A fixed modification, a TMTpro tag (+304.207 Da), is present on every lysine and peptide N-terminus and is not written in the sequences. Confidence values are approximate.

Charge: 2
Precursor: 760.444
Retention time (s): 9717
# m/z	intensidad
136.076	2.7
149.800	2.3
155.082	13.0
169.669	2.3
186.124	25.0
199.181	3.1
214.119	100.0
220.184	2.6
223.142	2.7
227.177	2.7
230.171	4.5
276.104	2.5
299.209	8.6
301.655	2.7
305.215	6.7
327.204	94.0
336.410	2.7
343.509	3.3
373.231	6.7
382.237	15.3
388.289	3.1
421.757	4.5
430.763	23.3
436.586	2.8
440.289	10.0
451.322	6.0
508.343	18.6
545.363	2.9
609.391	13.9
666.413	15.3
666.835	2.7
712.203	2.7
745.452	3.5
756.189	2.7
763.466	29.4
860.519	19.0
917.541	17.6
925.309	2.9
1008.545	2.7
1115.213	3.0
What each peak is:
451.322: y(1)+
508.343: y(2)+
609.391: y(3)+
666.413: y(4)+
305.215: cleaved tag
Putative IDs:
- IM[Oxidation]AFAGTGK (probable)
Mods: oxidation on M2; Monoisotopic mass: 1518.8725 Da; Share of listed intensity explained: 12%; Bonds covered: 4 of 8; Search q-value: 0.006; Protein match: F-box DNA helicase 1 (Fbh1, Q8K2I9); Location: 460-468; Order not shown by the fragments: I1-A5

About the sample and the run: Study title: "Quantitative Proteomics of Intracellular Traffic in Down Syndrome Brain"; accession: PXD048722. Taxon: Mus musculus. The sample: strain: Ts65Dn x B6C3F1 offspring; material: cerebral cortex synaptic fraction; extract: Triton-insoluble synaptic fraction. Digested with trypsin. MS instrument: Orbitrap Fusion.